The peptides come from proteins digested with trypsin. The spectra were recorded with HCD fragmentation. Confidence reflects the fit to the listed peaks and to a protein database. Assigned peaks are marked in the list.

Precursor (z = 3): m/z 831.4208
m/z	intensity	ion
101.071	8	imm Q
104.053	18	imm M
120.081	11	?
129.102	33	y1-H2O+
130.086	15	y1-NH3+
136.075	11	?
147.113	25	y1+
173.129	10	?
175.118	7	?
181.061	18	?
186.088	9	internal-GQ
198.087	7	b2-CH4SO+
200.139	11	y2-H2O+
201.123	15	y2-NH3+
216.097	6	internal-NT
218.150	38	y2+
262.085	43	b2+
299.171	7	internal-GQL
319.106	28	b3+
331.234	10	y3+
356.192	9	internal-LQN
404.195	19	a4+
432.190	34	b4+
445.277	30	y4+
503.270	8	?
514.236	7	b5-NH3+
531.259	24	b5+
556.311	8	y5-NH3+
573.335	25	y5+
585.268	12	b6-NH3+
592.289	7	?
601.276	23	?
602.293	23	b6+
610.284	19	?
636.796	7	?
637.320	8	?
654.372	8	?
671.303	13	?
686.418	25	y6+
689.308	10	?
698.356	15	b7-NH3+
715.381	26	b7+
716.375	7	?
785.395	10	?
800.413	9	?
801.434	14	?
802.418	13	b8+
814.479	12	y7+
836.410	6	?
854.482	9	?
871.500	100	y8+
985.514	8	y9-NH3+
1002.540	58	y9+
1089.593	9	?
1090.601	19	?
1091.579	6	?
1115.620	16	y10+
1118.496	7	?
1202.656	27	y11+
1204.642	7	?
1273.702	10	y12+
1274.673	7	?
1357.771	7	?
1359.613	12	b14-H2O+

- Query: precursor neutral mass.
  2491.241 Da, which is the difference m/z − 1.00728 multiplied by 3.

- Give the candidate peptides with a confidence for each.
  1) NM(+15.99)GLVALSSDNTASLMGQLQNIAK: confident, 99%